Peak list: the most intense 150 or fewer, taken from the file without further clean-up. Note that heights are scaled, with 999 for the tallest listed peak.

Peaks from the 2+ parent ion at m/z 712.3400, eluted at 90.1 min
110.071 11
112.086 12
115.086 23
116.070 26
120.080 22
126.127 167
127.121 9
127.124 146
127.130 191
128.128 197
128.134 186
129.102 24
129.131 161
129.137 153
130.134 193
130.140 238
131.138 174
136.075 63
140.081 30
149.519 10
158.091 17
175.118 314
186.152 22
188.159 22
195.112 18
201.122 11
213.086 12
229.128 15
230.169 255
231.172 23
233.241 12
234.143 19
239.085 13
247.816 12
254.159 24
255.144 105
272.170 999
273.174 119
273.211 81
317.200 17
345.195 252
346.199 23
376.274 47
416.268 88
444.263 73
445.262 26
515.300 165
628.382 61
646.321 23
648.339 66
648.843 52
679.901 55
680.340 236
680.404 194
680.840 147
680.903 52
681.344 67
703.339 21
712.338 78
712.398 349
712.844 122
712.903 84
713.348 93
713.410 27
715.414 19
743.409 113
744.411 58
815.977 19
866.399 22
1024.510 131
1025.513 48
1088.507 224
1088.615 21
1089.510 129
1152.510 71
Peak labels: 112.086 (immonium R-NH3), 126.127 (reporter), 127.121 (reporter), 127.124 (reporter), 127.130 (reporter), 128.128 (reporter), 128.134 (reporter), 129.131 (reporter), 129.137 (reporter), 130.134 (reporter), 130.140 (reporter), 131.138 (reporter), 158.091 (y1-NH3), 175.118 (y1), 213.086 (DP internal), 230.169 (cleaved tag), 231.172 (cleaved tag isotope), 254.159 (y2-H2O), 255.144 (y2-NH3), 272.170 (y2), 273.174 (y2 isotope), 317.200 (a1), 345.195 (b1), 346.199 (b1 isotope), 416.268 (a2), 444.263 (b2), 445.262 (b2 isotope), 515.300 (b3), 628.382 (b4), 680.340 (precursor-CH4SO++), 680.840 (precursor-CH4SO++ isotope), 681.344 (precursor-CH4SO++ 2nd isotope), 703.339 (precursor-H2O++), 712.338 (precursor++), 712.844 (precursor++ isotope), 713.348 (precursor++ 2nd isotope), 715.414 (a5), 743.409 (b5), 744.411 (b5 isotope), 1088.507 (b8-CH4SO), 1089.510 (b8-CH4SO isotope), 1152.510 (b8)
Match: [+229.1629]-DVAIDM[+15.9949]M[+15.9949]DPR
Estimated probability: 99%
PTMs: a TMT 6/10/11-plex tag on the N-terminus, oxidation on M6 and oxidation on M7 | Calculated monoisotopic mass: 1422.6686 Da | Explained intensity: 78% | Backbone bonds with an ion: 7 of 9 | Measured neutral mass: 1422.665 Da | Stretches of unproven order: M6-D8

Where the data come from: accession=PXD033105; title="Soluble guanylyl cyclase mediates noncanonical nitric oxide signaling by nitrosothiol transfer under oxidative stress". The study's record names Mus musculus and Rattus norvegicus. Cleavage enzyme: trypsin. Instrument of acquisition: Q Exactive HF.